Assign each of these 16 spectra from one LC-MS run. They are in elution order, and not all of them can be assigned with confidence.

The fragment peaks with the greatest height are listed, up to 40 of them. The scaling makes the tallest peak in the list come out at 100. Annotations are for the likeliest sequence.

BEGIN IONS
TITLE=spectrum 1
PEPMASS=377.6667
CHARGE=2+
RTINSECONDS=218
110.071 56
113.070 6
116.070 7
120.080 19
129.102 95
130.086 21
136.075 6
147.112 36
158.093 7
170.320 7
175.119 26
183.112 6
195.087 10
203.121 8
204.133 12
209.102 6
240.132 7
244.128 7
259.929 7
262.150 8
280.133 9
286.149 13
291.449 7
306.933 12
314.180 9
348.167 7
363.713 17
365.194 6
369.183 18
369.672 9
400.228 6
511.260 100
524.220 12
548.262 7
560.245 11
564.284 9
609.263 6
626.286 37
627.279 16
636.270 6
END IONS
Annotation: no ion series assigned
Plausible peptides: unassigned

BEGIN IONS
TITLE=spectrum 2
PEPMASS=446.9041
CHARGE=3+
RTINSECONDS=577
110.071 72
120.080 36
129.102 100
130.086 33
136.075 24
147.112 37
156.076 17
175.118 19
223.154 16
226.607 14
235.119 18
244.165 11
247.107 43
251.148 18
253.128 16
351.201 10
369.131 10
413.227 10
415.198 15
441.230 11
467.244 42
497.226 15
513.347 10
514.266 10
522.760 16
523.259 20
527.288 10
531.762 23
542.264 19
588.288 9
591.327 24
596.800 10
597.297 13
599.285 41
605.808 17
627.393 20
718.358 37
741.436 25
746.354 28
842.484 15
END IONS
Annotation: y(1) = 147.112, y(2) = 244.165, y(4) = 513.347, y(5) = 627.393, y(6) = 741.436, y(7) = 842.484, y(10)++ = 605.808, b(4) = 497.226, b(10)++ = 596.800, y(1)-H2O = 129.102, y(1)-NH3 = 130.086, y(7)-NH3++ = 413.227, y(10)-NH3++ = 597.297, b(10)-NH3++ = 588.288, p-NH3+++ = 441.230, int C[+71.0371]GH = 369.131, imm. H = 110.071
Plausible peptides:
* KC[+71.0371]GHTNNLRPK, 0.90
Probable second peptide in the scan: RQQEGFK (2+), giving y(3) = 351.201, b(4) = 542.264, b(5) = 599.285, b(6) = 746.354

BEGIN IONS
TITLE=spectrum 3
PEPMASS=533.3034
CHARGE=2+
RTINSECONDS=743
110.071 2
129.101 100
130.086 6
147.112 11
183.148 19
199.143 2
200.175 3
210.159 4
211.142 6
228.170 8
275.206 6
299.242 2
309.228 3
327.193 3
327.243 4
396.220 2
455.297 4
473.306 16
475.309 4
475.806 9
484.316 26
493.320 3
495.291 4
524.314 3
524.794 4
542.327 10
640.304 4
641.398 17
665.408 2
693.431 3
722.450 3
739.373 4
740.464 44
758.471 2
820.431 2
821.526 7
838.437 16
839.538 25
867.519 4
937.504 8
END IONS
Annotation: no ion series assigned
Plausible peptides: unidentified

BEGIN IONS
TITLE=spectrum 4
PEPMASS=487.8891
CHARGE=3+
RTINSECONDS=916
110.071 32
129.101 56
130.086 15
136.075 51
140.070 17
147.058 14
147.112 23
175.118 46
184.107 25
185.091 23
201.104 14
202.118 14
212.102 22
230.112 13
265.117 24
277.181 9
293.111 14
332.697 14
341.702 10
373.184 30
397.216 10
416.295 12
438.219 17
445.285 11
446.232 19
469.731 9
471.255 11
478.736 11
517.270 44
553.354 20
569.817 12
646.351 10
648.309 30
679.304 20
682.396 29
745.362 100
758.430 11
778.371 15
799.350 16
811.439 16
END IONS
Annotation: y(1) = 147.112, b(7) = 799.350, y(1)-H2O = 129.101, y(1)-NH3 = 130.086, y(5)-H2O = 471.255, b(3)-H2O++ = 175.118
Plausible peptides:
* RPISDDDC[+71.0371]PSASK, 0.60
* another sequence or form, 0.40

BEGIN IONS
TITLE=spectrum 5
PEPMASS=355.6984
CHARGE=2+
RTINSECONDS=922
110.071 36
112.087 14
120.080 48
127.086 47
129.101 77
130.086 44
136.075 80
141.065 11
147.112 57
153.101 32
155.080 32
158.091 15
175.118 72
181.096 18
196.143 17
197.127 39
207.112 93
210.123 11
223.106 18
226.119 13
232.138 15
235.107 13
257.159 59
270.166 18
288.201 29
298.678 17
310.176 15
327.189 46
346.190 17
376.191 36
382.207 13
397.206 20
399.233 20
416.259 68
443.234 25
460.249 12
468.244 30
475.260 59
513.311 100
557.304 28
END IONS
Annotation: y(1) = 175.118, y(2) = 232.138, y(5) = 443.234, y(7)++ = 327.189, b(2) = 155.080, y(1)-NH3 = 158.091, a(2) = 127.086, imm. R-NH3 = 112.087
Plausible peptides:
* GPLGPGGR, 0.80
* another sequence or form, 0.20

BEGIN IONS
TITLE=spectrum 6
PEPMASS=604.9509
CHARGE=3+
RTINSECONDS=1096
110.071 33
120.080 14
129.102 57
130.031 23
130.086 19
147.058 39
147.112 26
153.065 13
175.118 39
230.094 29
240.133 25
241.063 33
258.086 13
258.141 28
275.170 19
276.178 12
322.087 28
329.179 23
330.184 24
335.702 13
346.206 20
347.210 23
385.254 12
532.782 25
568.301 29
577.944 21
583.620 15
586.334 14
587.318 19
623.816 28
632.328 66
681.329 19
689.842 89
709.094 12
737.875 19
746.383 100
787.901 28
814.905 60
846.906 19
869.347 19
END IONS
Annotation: y(1) = 175.118, y(3) = 385.254, y(5)++ = 335.702, y(8)++ = 532.782, y(9)++ = 568.301, y(10)++ = 632.328, y(11)++ = 689.842, y(12)++ = 746.383, b(2) = 322.087, y(10)-NH3++ = 623.816, y(11)-NH3++ = 681.329, y(12)-NH3++ = 737.875, a(1) = 147.058, p-CH4SO+++ = 583.620, imm. H = 110.071
Plausible peptides:
* C[+71.0371]M[+15.9949]IDQAHQEERPIR, 0.90

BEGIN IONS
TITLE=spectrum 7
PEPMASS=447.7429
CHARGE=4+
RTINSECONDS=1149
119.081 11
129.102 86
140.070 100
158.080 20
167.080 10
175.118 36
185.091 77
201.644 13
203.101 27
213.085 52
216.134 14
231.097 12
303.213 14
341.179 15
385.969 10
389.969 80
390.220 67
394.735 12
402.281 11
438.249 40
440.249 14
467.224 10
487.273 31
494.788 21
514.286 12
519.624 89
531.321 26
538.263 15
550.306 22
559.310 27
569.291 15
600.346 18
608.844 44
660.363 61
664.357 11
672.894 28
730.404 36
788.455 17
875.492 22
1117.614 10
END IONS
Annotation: no ion series assigned
Plausible peptides: unassigned

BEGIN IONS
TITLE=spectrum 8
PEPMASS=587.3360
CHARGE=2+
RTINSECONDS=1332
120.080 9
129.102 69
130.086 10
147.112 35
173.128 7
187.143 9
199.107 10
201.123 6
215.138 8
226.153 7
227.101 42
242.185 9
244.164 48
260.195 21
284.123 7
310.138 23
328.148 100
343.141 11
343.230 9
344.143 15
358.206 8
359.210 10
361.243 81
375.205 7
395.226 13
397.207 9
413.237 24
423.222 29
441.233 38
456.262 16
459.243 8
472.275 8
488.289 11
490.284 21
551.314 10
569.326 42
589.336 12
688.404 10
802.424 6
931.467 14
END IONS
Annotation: no ion series assigned
Plausible peptides: no reliable match

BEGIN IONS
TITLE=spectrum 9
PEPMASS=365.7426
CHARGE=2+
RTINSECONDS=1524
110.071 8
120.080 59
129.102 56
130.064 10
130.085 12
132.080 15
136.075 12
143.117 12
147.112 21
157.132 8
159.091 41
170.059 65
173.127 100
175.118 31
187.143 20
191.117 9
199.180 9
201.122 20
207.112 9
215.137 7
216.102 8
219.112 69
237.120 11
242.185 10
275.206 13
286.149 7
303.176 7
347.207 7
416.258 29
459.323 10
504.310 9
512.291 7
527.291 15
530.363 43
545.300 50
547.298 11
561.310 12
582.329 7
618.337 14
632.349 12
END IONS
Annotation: no ion series assigned
Plausible peptides: unassigned

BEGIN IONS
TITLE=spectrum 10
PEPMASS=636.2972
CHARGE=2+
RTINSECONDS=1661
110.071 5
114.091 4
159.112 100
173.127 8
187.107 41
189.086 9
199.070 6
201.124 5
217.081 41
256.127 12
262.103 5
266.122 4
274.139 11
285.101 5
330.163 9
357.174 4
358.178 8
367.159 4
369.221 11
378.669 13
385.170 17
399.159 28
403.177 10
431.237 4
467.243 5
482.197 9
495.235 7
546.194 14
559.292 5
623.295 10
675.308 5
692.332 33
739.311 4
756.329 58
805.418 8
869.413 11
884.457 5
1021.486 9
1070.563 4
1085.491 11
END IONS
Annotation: no ion series assigned
Plausible peptides: unassigned

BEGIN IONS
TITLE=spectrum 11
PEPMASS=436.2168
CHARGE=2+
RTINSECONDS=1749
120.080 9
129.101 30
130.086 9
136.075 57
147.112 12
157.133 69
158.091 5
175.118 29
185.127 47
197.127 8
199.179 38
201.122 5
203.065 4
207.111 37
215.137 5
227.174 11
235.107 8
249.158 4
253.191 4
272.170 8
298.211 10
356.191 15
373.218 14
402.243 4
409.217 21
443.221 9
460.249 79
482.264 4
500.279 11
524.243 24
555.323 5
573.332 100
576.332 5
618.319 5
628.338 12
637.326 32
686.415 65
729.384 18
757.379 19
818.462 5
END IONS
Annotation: y(1) = 175.118, y(3) = 409.217, y(4) = 524.243, y(5) = 637.326, b(2) = 235.107, y(1)-NH3 = 158.091, a(2) = 207.111, imm. F = 120.080, imm. Y = 136.075
Plausible peptides:
* AYIDSFR, 0.45
* FSLDSFR, 0.20
* another sequence or form, 0.35
Probable second peptide in the scan: ALIISPTR (2+), giving b(2) = 185.127, b(3) = 298.211, y(3) = 373.218, y(4) = 460.249, y(5) = 573.332, y(6) = 686.415

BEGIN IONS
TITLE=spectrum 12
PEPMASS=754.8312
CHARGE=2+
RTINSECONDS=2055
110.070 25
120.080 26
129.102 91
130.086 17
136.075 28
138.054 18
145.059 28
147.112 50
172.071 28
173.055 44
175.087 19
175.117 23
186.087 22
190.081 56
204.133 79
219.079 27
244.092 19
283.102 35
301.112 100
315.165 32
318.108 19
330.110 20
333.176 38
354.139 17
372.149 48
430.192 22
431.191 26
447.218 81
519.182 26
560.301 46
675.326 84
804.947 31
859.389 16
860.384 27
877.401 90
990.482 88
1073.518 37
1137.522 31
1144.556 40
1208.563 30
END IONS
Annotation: no ion series assigned
Plausible peptides: unknown

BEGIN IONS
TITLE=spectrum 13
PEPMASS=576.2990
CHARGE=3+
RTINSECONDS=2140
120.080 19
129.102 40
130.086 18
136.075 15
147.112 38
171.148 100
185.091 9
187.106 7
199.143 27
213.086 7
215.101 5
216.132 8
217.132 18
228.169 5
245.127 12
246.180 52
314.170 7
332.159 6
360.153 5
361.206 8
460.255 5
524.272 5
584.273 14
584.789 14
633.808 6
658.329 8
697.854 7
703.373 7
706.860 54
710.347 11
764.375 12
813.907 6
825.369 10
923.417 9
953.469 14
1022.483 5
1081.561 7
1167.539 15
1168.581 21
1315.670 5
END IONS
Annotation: no ion series assigned
Plausible peptides: not identified

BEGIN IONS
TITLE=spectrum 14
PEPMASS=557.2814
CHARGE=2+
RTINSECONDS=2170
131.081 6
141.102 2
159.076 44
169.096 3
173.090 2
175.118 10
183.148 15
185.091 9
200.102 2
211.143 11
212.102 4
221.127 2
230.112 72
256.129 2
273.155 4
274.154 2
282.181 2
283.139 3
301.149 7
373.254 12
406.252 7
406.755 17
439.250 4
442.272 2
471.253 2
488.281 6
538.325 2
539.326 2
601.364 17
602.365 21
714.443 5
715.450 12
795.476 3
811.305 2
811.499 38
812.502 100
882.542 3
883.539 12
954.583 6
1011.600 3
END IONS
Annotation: no ion series assigned
Plausible peptides: unassigned
A peptide near this m/z would explain some peaks: TGAAPIIDVVR (2+), giving b(2) = 159.076, y(1) = 175.118, b(3) = 230.112, b(4) = 301.149, y(3) = 373.254, y(4) = 488.281, y(5) = 601.364, y(7) = 811.499, y(8) = 882.542

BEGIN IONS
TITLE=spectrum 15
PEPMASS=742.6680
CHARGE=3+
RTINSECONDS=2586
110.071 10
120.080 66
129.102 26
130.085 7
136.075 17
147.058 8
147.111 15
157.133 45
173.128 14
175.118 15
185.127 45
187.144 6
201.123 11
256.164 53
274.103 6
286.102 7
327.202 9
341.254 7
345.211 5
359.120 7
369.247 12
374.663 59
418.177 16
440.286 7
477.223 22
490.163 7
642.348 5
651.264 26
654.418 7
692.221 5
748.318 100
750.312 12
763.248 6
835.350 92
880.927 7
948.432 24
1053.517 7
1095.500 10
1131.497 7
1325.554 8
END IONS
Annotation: y(1) = 175.118, y(4) = 477.223, y(5) = 651.264, y(6) = 748.318, y(6)++ = 374.663, y(7) = 835.350, y(7)++ = 418.177, y(8) = 948.432, y(9) = 1095.500, y(11) = 1325.554, b(2) = 185.127, b(3) = 256.164, b(4) = 369.247, b(5) = 440.286, b(7) = 642.348, b(11) = 1131.497, a(2) = 157.133, a(4) = 341.254, int IS-CO = 173.128, int IS = 201.123, int ASD = 274.103, int QDD = 359.120, imm. F = 120.080
Plausible peptides:
* AIAIASDMQDDFISPC[+71.0371]GAC[+71.0371]R, 0.90

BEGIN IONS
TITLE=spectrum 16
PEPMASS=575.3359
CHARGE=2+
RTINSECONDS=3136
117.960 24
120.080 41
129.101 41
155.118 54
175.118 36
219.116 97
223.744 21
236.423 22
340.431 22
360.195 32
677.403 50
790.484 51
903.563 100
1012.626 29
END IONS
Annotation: y(1) = 175.118, y(5) = 677.403, y(6) = 790.484, y(7) = 903.563, b(3) = 360.195, a(2) = 219.116, imm. F = 120.080
Plausible peptides:
* M[+15.9949]VLLFEILR, 0.85
* another sequence or form, 0.15

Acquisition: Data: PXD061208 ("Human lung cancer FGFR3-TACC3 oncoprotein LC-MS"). The material is from Homo sapiens. RIPA lysis, anti-FLAG M2 bead immunoprecipitation, FASP trypsin digestion; nanoLC (C18, 60 min gradient) on Orbitrap Exploris 480 with FAIMS (-40/-60 V), DDA HCD, label-free. The sample: strain: A549; material: cell lysate immunoprecipitate; extract: anti-FLAG immunoprecipitation. Proteolysis: trypsin. Spectra were acquired by HCD fragmentation; the instrument was Orbitrap Exploris 480.